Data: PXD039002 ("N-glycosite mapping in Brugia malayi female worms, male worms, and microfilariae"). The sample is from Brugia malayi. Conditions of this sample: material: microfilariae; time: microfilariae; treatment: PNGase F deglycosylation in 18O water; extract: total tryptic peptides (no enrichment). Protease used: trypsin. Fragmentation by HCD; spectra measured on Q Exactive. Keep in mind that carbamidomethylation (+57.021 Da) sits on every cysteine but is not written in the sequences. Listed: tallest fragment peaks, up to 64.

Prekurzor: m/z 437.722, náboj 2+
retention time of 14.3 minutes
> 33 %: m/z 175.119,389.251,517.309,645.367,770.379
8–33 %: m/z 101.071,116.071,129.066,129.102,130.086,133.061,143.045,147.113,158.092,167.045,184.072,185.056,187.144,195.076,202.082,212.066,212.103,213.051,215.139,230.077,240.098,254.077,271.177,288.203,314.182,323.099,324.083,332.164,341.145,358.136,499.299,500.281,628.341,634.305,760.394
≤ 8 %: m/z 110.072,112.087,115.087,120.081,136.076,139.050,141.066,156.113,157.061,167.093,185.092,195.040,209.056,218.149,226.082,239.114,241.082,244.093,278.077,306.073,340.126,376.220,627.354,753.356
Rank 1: NDQQTIR (secure, 99%)
Elemental formula: C34H59N13O14
Share of listed intensity explained: 53%
Bonds covered: 6 of 6
Order not fixed by the main ion series: none
Peaks accounted for:
175.12  y1 +R
288.20  y2 +I
389.25  y3 +T
517.31  y4 +Q
645.37  y5 +Q
760.39  y6 +D
230.08  b2 +ND
358.14  b3 +Q
158.09  y1-NH3
271.18  y2-NH3
499.30  y4-H2O
500.28  y4-NH3
627.35  y5-H2O
628.34  y5-NH3
314.18  y5-H2O²⁺
212.07  b2-H2O
213.05  b2-NH3
340.13  b3-H2O
202.08  a2
187.14  int(TI-CO)
215.14  int(TI)
244.09  int(DQ)
101.07  immonium Q
112.09  immonium R-NH3